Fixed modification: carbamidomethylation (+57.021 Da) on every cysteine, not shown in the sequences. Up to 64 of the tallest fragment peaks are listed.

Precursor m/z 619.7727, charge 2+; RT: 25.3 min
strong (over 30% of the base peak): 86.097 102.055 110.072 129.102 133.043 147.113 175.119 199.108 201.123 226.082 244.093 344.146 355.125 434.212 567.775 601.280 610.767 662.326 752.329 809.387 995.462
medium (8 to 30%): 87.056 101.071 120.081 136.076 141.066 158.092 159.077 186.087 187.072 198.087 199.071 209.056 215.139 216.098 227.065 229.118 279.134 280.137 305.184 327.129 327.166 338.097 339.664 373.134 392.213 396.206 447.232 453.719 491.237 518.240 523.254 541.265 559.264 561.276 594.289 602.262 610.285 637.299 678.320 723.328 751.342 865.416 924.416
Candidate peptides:
  QDADFTNSANR: high
Modified residues: none; Chemical formula: C49H75N17O21; Calculated monoisotopic mass: 1237.5323 Da; Mass error: -1.2 ppm; Bonds covered: 7 of 10; Observed mass: 1237.531 Da; Order not shown by the fragments: Q1-D2, S8-N10
Peak identities: {"87.056": "immonium N", "101.071": "a1", "120.081": "immonium F", "158.092": "y1-NH3", "175.119": "y1", "216.098": "a2", "226.082": "b2-H2O", "227.065": "b2-NH3", "244.093": "b2", "447.232": "y4", "561.276": "y5", "610.767": "parent-H2O^2+", "662.326": "y6", "809.387": "y7", "924.416": "y8", "995.462": "y9"}

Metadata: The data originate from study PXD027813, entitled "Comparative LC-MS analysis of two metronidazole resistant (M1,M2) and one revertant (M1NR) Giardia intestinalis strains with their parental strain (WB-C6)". Biological source: Giardia lamblia ATCC 50803. Recorded for this sample: material: trophozoite cells; medium: TYI-S-33; strain: WB-C6; genotype: parental, metronidazole sensitive. The peptides come from proteins digested with trypsin. Fragmentation was carried out by HCD, with Q Exactive Plus as the instrument.